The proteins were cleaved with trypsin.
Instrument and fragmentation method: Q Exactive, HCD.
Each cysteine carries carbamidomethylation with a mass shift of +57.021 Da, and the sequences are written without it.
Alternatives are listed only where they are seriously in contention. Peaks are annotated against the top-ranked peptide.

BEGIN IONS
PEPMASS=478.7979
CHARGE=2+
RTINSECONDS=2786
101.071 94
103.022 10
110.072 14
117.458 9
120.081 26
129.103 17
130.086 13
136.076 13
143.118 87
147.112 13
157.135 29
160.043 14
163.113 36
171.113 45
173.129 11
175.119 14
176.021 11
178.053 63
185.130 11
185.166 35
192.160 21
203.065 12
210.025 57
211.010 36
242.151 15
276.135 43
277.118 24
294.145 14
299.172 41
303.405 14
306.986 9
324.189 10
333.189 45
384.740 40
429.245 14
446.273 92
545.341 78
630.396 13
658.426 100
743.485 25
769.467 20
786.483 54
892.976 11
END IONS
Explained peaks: y_1 175.12; y_3 333.19; y_4 446.27; y_5 545.34; y_6 658.43; y_7 786.48; b_2 171.11; b_3 299.17; y_4-NH3 429.25; y_7-H2O++ 384.74; a_2 143.12; int(LQ) 242.15; imm. Q 101.07
Peptide call: GLQLVLGTR (confident)
Formula: C42H77N13O12; Calculated mass: 955.5815 Da; Mass error: -0.2 ppm; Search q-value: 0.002; Measured neutral mass: 955.581 Da; Order not shown by the fragments: G1-L2, G7-T8